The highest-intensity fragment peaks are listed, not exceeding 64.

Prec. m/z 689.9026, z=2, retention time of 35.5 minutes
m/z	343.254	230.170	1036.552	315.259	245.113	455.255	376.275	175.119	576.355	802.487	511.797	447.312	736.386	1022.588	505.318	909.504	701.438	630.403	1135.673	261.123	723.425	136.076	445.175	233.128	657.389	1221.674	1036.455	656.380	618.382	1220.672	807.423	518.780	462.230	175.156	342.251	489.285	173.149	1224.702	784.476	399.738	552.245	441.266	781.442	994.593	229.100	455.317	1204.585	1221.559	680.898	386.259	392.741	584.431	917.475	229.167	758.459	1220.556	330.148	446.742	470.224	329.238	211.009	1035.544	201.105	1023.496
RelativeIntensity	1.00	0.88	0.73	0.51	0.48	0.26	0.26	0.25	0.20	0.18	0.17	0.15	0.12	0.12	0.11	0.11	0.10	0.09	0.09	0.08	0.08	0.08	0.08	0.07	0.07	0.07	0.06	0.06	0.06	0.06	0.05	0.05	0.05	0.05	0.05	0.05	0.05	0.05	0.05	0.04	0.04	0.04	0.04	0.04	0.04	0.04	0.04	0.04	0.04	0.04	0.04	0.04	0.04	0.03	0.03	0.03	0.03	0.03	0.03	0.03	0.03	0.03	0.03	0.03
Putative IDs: {"(tmt)-IPSEFEAK(tmt)": "99%"}
PTMs: a TMT 6/10/11-plex tag on the N-terminus and a TMT 6/10/11-plex tag on K8
Monoisotopic mass: 1377.7910 Da
Mass error: -0.2 ppm
Intensity explained: 50%
Cleavages seen: 5 of 7
Organism: Oceanidesulfovibrio marinus
What each peak is: 376.275 -> y1, 447.312 -> y2, 576.355 -> y3, 723.425 -> y4, 1036.552 -> y7, 518.780 -> y7(2+), 343.254 -> b1, 656.380 -> b4, 315.259 -> a1, 680.898 -> precursor-18(2+), 230.170 -> intact tag
Looks chimeric with: (tmt)-LWQMETADR/2 at m/z 689.85, with 175.119 -> y1, 462.230 -> y4, 657.389 -> b3, 917.475 -> b5, 1036.455 -> y8, 1204.585 -> b8

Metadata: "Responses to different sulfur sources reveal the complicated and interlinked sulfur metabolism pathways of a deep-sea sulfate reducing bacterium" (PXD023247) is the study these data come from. Species: Oceanidesulfovibrio marinus. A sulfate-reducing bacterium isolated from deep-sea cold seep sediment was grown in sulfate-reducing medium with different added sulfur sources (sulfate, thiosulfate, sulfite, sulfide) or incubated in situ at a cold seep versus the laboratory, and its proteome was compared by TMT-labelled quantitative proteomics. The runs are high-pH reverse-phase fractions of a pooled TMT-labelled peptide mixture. Conditions of this sample: run type: fraction series; strain: CS1; material: cells. Proteolytic enzyme: trypsin. Instrument: Q Exactive Plus; fragmentation: HCD.